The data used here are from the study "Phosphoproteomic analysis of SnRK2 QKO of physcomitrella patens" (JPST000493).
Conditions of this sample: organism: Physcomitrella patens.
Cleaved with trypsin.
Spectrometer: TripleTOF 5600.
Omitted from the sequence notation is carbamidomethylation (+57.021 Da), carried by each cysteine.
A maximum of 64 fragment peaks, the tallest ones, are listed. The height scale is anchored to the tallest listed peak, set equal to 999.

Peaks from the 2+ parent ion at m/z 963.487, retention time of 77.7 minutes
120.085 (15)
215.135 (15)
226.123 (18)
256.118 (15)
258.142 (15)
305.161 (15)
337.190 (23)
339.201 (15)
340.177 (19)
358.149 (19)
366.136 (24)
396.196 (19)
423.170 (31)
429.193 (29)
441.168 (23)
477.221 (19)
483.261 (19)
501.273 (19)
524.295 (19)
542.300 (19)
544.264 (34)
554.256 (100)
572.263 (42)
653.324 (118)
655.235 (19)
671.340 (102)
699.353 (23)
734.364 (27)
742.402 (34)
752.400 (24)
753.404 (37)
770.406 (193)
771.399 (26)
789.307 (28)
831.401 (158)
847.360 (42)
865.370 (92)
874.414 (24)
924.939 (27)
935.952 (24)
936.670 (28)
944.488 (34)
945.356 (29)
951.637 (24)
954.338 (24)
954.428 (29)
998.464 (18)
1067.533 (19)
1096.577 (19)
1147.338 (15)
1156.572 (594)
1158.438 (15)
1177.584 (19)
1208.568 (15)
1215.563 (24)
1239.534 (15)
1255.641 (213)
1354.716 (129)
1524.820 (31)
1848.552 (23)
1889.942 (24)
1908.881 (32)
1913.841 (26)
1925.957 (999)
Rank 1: EAGGSGLVVPDIPLEETDK [0.90]
Calculated mass: 1924.9630 Da; Cleavages seen: 7 of 18; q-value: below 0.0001; Neutral mass: 1924.959 Da
Identified fragments:
m/z 441.168: b6-H2O
m/z 554.256: b7-H2O
m/z 572.263: b7
m/z 653.324: b8-H2O
m/z 671.340: b8
m/z 734.364: y6
m/z 752.400: b9-H2O
m/z 770.406: b9
m/z 831.401: y7
m/z 944.488: y8
m/z 1156.572: y10
m/z 1255.641: y11
m/z 1354.716: y12
m/z 1524.820: y14